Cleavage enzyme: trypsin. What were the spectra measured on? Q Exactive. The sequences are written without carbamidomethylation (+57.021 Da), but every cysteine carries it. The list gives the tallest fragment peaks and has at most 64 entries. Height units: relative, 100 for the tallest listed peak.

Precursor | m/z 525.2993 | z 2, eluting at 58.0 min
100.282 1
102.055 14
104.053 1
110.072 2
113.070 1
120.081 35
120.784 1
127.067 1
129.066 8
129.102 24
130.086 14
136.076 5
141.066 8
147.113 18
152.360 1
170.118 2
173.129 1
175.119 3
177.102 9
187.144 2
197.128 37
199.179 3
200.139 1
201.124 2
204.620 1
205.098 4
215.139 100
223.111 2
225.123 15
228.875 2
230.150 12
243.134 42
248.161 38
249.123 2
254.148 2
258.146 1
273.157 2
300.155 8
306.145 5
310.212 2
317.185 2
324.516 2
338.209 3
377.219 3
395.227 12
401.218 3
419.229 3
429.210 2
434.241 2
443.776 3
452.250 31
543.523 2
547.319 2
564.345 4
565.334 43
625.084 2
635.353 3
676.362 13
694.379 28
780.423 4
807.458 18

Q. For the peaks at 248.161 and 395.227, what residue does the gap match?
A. The residue matching the gap of 147.066 is phenylalanine (F), residue mass 147.068.

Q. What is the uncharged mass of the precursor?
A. With 1.00728 as the proton mass, (m/z − 1.00728) × 2 = 1048.584 Da.

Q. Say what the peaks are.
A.
147.113	y1 +K
248.161	y2 +T
395.227	y3 +F
452.250	y4 +G
565.334	y5 +L
694.379	y6 +E
807.458	y7 +L
243.134	b2 +EL
129.102	y1-H2O
130.086	y1-NH3
230.150	y2-H2O
377.219	y3-H2O
434.241	y4-H2O
547.319	y5-H2O
676.362	y6-H2O
225.123	b2-H2O
338.209	b3-H2O
102.055	a1
215.139	a2
177.102	internal GF-CO
205.098	internal GF
249.123	internal FT
300.155	internal ELG
306.145	internal GFT
419.229	internal LGFT
120.081	imm F

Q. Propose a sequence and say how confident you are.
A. ELLELGFTK, probability 0.99

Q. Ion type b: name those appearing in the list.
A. b2.

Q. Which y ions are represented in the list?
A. y1, y2, y3, y4, y5, y6 and y7.